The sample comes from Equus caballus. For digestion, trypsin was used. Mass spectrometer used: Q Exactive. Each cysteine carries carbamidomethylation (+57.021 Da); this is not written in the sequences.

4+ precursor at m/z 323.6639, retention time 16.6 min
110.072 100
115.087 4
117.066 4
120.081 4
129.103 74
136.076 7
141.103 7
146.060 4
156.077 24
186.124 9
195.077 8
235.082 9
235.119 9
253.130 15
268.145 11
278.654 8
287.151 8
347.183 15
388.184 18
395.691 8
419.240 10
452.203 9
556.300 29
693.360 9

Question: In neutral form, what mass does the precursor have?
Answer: Evaluating 4 × (m/z − 1.00728) gives 1290.626 Da.

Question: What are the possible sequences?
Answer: SGKDPNHFRPH
Assignment confidence: confident, 99%
Other contenders: -

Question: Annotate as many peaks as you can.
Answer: immonium H 110.072, a2 117.066, immonium F 120.081, y1 156.077, internal GK 186.124, y2-18 235.119, y2 253.130, y4^2+ 278.654, y5^2+ 347.183, b4 388.184, y6-17^2+ 395.691, y4 556.300, y5 693.360

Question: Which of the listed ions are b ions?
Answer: b4.

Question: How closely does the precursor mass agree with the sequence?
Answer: Compared with the calculated m/z (323.6627), the error amounts to +3.7 ppm.

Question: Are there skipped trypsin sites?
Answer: 1 (after K3).